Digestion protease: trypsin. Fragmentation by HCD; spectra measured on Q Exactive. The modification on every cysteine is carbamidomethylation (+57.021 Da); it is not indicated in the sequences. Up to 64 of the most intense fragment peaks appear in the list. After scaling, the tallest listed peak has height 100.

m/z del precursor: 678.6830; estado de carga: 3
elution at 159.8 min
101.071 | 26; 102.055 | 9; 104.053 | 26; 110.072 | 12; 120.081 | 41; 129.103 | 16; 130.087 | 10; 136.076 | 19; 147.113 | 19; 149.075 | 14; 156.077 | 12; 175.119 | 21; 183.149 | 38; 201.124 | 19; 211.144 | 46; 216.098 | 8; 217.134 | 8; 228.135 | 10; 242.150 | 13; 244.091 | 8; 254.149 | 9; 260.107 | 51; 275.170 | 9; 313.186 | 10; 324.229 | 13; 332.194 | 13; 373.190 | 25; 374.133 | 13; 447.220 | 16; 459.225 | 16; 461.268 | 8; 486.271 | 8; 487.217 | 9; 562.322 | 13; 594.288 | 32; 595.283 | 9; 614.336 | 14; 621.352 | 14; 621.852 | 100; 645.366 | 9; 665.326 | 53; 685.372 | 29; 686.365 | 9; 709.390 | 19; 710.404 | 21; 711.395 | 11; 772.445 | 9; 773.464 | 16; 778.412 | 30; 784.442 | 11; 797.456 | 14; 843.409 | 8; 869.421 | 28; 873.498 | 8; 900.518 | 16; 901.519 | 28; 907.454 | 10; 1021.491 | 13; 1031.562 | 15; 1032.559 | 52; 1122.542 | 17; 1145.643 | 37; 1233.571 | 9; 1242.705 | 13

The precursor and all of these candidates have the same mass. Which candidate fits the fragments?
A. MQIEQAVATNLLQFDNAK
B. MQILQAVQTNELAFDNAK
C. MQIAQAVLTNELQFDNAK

Choose B, MQILQAVQTNELAFDNAK. Matched fragment ions of the b and y series: 6 for A, 15 for B and 6 for C.

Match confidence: 99%
Marked peaks: y1 +K = 147.113, y3 +NA = 332.194, y4 +D = 447.220, y5 +F = 594.288, y6 +A = 665.326, y7 +L = 778.412, y8 +E = 907.454, y9 +N = 1021.491, y10 +T = 1122.542, b2 +MQ = 260.107, b3 +I = 373.190, b4 +L = 486.271, b5 +Q = 614.336, b6 +A = 685.372, b7 +V = 784.442, y1-H2O = 129.103, y1-NH3 = 130.087, y2-NH3 = 201.124, y11-NH3 = 1233.571, int(LQA) = 313.186, Imm-Q = 101.071, Imm-E = 102.055, Imm-M = 104.053, Imm-F = 120.081